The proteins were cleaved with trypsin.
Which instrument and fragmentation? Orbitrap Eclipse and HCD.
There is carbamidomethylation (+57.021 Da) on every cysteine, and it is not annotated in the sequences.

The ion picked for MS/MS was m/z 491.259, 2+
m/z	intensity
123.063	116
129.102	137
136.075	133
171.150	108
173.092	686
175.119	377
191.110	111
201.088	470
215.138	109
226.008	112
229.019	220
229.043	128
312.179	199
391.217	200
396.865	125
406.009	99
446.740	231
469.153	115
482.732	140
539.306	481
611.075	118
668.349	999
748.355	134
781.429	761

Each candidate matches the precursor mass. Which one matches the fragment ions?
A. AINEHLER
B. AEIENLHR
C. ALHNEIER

Answer: B

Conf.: 99%
Labelled peaks:
y(5) 668.349
y(6) 781.429
a(2) 173.092
y(4) 539.306
b(2) 201.088
y(1) 175.119
y(7)-H2O++ 446.740
y(6)++ 391.217
y(2) 312.179